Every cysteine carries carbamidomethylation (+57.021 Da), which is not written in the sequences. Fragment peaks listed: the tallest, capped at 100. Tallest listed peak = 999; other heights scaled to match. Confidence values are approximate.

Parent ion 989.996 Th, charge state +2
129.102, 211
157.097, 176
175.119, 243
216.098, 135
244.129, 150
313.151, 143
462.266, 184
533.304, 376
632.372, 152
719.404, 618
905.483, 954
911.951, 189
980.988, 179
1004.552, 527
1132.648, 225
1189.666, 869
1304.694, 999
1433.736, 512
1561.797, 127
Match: GVSSSQEN(deam)GKVWSVASTVR - 99%
Calculated monoisotopic mass: 1977.9756 Da | Share of listed intensity explained: 100% | Source protein: Cell adhesion molecule 4 (CADM4, Q8NFZ8) | Stretches of unproven order: G1-V2, S16-V18
Explained peaks: 175.119 is y1, 462.266 is y4, 533.304 is y5, 632.372 is y6, 719.404 is y7, 905.483 is y8, 1004.552 is y9, 1132.648 is y10, 1189.666 is y11, 1304.694 is y12, 1433.736 is y13, 1561.797 is y14, 911.951 is y17^2, 157.097 is b2, 244.129 is b3, 313.151 is b4-H2O, 129.102 is a2, 980.988 is precursor-H2O^2, 216.098 is int(SQ)

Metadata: Species: Homo sapiens. Recorded for this sample: clinical group: histologically normal; time: adult; material: spinal cord; extract: basic reversed-phase peptide fractionation; method: basic reversed-phase fractionation, LTQ Orbitrap Elite; fraction: 08. Proteins were cut into peptides with trypsin. How were the ions fragmented? By HCD.